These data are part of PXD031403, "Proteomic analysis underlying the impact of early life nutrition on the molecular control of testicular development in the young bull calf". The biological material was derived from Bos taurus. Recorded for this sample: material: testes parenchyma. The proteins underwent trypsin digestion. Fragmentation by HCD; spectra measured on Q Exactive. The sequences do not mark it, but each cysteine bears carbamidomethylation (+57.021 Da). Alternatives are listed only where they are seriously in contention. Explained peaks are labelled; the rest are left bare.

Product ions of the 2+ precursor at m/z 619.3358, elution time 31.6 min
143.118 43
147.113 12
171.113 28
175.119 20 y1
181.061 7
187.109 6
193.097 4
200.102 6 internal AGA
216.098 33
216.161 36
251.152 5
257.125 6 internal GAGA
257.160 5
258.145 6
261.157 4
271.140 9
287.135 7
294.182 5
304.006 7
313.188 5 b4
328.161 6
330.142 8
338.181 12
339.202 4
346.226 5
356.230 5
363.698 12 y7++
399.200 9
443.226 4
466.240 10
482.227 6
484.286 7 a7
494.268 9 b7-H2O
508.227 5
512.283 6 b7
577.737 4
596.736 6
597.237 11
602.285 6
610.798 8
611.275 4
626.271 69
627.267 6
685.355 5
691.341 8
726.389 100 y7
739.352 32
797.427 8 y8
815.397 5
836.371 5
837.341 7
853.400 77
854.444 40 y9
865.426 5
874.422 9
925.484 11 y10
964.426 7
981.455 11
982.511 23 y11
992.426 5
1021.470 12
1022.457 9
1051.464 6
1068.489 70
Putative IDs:
* AALGAGAPSAPQAR	fairly confident, 90%
Mods: none; Elemental formula: C52H88N18O17; Monoisotopic mass: 1236.6575 Da; Precursor error: -0.4 ppm; Source protein: Epiplakin 1 (EPPK1, A0A3Q1LMV9); Residues the ladder does not order: A1-L3, P8-A13
Apparently also in the isolation window: AVSQNICQYR (2+, m/z 619.80): 171.113: b2, 258.145: b3, 338.181: y2, 466.240: y3, 626.271: y4, 739.352: y5, 853.400: y6, 981.455: y7, 1068.489: y8